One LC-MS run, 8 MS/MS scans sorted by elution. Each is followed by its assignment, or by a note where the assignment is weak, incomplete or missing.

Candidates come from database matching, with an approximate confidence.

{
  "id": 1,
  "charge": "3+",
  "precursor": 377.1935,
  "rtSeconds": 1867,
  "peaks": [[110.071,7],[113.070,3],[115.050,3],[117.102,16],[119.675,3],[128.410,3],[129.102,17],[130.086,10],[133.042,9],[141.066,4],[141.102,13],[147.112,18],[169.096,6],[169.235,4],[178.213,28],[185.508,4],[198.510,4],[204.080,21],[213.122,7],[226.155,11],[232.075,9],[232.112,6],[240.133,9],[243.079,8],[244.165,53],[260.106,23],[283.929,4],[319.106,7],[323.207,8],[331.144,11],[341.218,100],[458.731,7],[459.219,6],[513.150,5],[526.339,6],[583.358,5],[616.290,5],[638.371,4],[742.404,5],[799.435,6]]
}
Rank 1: VC[Carbamidomethyl]ASEK[GG]PPK (0.99)
Modified residues: carbamidomethylation on C2 and a diglycine remnant of ubiquitin on K6; Backbone bonds with an ion: 6 of 8; Measured neutral mass: 1128.559 Da
Matched peaks: 341.218 y3, 244.165 y2, 260.106 b2, 204.080 internal-C[Carbamidomethyl]A-CO, 147.112 y1, 129.102 y1-H2O, 226.155 y2-H2O, 331.144 b3, 130.086 y1-NH3, 232.075 internal-C[Carbamidomethyl]A, 133.042 imm. C(cam), 323.207 y3-H2O, 319.106 internal-C[Carbamidomethyl]AS, 232.112 a2, 799.435 y6, 459.219 internal-SEK[GG], 583.358 y4

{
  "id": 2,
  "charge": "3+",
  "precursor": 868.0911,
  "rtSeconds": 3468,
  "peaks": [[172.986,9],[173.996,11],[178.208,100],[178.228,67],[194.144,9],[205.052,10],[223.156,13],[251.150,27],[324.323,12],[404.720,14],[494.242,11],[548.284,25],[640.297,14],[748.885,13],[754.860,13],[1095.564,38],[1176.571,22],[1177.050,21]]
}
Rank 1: HLNEIDLFHC[Carbamidomethyl]IDPNDSKHK[GG]R (0.30) or HLNEIDLFHC[Carbamidomethyl]IDPNDSK[GG]HKR (0.30) or another sequence or form (0.40)
Localization is not certain.
Measured neutral mass: 2601.251 Da
Matched peaks, taking the likeliest candidate: 1095.564 y8, 251.150 b2, 548.284 y8^2, 640.297 b10^2, 223.156 a2

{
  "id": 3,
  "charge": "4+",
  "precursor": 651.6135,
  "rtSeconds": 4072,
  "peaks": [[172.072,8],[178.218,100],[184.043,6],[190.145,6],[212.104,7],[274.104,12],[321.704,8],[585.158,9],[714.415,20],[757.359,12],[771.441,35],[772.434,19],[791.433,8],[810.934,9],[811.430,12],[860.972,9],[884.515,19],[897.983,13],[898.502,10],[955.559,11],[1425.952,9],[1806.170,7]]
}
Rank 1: GNVYIHPTAK[GG]VAPSAVLGPNVSIGK (0.60) or another sequence or form (0.40)
Measured neutral mass: 2602.425 Da
Matched peaks: 771.441 y8, 714.415 y7, 884.515 y9, 811.430 b15^2+i, 810.934 b15^2, 172.072 b2

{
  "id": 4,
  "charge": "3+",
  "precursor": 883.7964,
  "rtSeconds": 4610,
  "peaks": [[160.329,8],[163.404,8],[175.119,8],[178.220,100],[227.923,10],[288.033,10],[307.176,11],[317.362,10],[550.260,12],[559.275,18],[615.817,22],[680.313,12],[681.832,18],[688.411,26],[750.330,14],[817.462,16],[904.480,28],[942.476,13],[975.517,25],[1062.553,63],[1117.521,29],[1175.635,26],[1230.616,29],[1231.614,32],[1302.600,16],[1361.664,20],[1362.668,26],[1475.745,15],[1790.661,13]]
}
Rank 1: IFYHPETTQLMILSASEATVK[GG]R (0.90)
Modified residues: a diglycine remnant of ubiquitin on K21; Backbone bonds with an ion: 10 of 21; Measured neutral mass: 2648.367 Da
Matched peaks: 1062.553 y9, 1231.614 b10+i, 1230.616 b10, 1117.521 b9, 904.480 y7, 1175.635 y10, 1362.668 b11+i, 688.411 y5, 975.517 y8, 615.817 b10^2, 1361.664 b11, 559.275 b9^2, 817.462 y6, 550.260 b9-H2O^2, 175.119 y1

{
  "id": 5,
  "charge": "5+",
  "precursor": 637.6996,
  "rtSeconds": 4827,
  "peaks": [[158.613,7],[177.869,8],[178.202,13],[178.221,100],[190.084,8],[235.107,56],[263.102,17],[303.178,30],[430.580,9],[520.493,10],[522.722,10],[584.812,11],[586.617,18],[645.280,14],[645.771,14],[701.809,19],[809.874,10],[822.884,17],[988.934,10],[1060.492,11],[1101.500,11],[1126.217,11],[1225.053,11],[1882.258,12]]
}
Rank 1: DFVNKYTDLDSELK[GG]IMC[Carbamidomethyl]TVDHQDQR (0.85) or another sequence or form (0.15)
Modified residues: a diglycine remnant of ubiquitin on K14 and carbamidomethylation on C17; Backbone bonds with an ion: 7 of 24; Measured neutral mass: 3183.462 Da
Matched peaks: 235.107 a2, 303.178 y2, 701.809 y11^2, 586.617 y13^3, 263.102 b2, 822.884 y12^2, 645.280 y10^2, 1101.500 y17^2

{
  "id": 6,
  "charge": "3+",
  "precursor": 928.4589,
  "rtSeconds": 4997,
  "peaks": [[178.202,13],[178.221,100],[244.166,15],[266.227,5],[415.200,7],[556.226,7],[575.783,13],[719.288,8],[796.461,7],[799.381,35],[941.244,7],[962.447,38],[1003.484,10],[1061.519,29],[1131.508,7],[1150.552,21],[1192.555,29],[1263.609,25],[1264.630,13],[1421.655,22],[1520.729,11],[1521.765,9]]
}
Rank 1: LGK[GG]DPNTYFIVGTAMVYPEEAEPK (0.90)
Modified residues: a diglycine remnant of ubiquitin on K3; Backbone bonds with an ion: 9 of 23; Measured neutral mass: 2782.355 Da
Matched peaks: 962.447 y8, 799.381 y7, 1192.555 y10, 1061.519 y9, 1421.655 y13, 1150.552 b9, 244.166 y2, 575.783 b9^2, 1520.729 y14, 1003.484 b8, 556.226 internal-PEEAE

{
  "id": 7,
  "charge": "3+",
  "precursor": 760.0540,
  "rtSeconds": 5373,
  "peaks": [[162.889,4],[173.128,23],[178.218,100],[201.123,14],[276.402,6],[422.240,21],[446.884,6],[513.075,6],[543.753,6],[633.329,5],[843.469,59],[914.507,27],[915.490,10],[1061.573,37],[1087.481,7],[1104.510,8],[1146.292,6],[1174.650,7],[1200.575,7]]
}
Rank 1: SLADDNNLNFLFAPLSK[GG]ER (0.90)
Modified residues: a diglycine remnant of ubiquitin on K17; Backbone bonds with an ion: 6 of 18; Measured neutral mass: 2277.140 Da
Matched peaks: 843.469 y6, 1061.573 y8, 914.507 y7, 173.128 a2, 422.240 y6^2, 201.123 b2, 1104.510 b10, 1200.575 b11-NH3, 1087.481 b10-NH3, 1174.650 y9, 633.329 y4

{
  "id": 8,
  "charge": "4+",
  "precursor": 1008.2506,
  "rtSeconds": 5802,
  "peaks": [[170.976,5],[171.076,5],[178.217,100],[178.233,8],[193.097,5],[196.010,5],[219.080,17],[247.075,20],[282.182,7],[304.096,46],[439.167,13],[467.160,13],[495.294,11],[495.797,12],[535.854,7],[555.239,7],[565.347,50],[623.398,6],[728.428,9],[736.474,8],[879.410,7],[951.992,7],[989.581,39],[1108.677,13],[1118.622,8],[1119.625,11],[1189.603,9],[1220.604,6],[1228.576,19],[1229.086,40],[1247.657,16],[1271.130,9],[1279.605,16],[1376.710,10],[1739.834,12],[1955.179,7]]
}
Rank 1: DMGYPLAVK[GG]LGTITPDGADVYSFQEEEPVLDPHLAK (0.90)
Modified residues: a diglycine remnant of ubiquitin on K9; Backbone bonds with an ion: 9 of 35; Measured neutral mass: 4028.973 Da
Matched peaks: 565.347 y5, 304.096 b3, 1229.086 y22^2+i, 989.581 y9, 247.075 b2, 1228.576 y22^2, 219.080 a2, 1247.657 y11, 467.160 b4, 439.167 a4, 495.797 y9^2+i, 495.294 y9^2, 1376.710 y12, 736.474 internal-PLAVK[GG]L, 1118.622 y10, 555.239 internal-PDGADV, 282.182 internal-PLA

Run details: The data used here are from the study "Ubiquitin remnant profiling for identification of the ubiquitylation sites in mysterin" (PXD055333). The biological material was derived from Homo sapiens. Experimental condition: strain: HEK293T; material: cells; genotype: mysterin RING finger and RZ finger mutant (H4014N/H4509A) overexpression; extract: K-ε-GG ubiquitin remnant peptide enrichment. The proteins underwent trypsin digestion. MS2 spectra: HCD, acquired on Orbitrap Fusion Lumos.